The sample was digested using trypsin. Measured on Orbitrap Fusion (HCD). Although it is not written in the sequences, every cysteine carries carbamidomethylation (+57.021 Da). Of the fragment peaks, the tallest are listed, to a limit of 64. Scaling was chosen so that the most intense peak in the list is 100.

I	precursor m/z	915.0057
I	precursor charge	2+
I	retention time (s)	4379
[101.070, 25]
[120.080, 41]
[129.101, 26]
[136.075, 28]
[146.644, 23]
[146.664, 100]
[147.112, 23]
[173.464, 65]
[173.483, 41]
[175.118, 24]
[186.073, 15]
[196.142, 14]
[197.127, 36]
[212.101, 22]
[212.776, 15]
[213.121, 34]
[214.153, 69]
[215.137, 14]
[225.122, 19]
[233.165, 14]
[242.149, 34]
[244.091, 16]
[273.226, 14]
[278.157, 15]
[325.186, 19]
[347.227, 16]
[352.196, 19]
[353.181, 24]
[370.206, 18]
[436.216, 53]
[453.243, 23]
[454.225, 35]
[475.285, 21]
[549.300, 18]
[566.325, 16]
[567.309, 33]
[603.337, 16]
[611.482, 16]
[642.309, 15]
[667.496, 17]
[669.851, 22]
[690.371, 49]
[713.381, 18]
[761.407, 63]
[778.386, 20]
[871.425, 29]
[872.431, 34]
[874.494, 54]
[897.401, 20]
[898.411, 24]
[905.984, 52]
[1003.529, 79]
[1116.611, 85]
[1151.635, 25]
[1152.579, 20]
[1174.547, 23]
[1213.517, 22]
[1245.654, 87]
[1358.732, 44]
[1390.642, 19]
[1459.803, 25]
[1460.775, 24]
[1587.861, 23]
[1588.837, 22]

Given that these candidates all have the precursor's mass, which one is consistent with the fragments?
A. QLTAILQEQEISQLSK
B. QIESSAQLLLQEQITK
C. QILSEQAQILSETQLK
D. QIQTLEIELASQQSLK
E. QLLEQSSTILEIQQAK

QIQTLEIELASQQSLK, option D. Matches (b and y ions) = 5 for A, 3 for B, 3 for C, 16 for D and 3 for E.

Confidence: secure
Peaks accounted for: 147.11 [y1], 347.23 [y3], 475.29 [y4], 603.34 [y5], 690.37 [y6], 761.41 [y7], 874.49 [y8], 1003.53 [y9], 1116.61 [y10], 1245.65 [y11], 1358.73 [y12], 1459.80 [y13], 1587.86 [y14], 242.15 [b2], 370.21 [b3], 713.38 [b6], 129.10 [y1-H2O], 225.12 [b2-NH3], 352.20 [b3-H2O], 353.18 [b3-NH3], 453.24 [b4-H2O], 454.23 [b4-NH3], 566.33 [b5-H2O], 567.31 [b5-NH3], 101.07 [a1], 214.15 [a2], 905.98 [p-H2O 2+], 197.13 [int(TL-H2O)], 215.14 [int(TL)]